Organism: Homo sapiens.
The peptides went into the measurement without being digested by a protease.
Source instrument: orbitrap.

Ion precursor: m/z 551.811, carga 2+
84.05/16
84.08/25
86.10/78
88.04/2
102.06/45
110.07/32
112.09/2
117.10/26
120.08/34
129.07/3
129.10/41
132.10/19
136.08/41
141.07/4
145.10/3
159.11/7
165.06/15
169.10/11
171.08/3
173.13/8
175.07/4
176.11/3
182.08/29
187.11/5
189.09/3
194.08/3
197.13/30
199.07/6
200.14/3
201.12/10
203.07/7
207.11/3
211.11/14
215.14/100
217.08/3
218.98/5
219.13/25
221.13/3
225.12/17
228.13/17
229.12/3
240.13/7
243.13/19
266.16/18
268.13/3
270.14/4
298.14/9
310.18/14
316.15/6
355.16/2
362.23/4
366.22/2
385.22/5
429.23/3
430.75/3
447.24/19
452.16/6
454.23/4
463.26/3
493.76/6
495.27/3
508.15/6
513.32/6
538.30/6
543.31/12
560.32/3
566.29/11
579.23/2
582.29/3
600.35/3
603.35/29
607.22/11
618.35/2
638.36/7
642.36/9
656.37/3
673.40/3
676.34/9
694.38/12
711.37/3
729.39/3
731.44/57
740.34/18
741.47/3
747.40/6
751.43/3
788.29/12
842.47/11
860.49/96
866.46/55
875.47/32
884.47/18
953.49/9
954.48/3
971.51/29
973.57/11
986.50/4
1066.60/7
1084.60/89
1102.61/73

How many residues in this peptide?
Peptide length = 9 residues.

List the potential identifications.
ELEKRIDSL
Confidence: high

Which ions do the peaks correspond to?
132.10 = y1 | 219.13 = y2 | 603.35 = y5 | 731.44 = y6 | 366.22 = y6^2 | 860.49 = y7 | 430.75 = y7^2 | 973.57 = y8 | 243.13 = b2 | 656.37 = b5 | 884.47 = b7 | 971.51 = b8 | 201.12 = y2-18 | 316.15 = y3-18 | 429.23 = y4-18 | 842.47 = y7-18 | 225.12 = b2-18 | 638.36 = b5-18 | 866.46 = b7-18 | 953.49 = b8-18 | 954.48 = b8-17 | 102.06 = a1 | 215.14 = a2 | 543.31 = prec-17^2 | 1102.61 = prec | 175.07 = internal DS-28 | 203.07 = internal DS | 229.12 = internal ID | 385.22 = internal RID | 513.32 = internal KRID | 84.05 = Imm-E-18 | 84.08 = Imm-K-17 | 86.10 = Imm-L/I | 88.04 = Imm-D | 112.09 = Imm-R-17
Further peaks fit a co-eluting peptide: VQSDLLHKY (2+), giving 182.08 = y1 | 228.13 = b2 | 310.18 = y2 | 447.24 = y3 | 560.32 = y4 | 673.40 = y5 | 875.47 = y7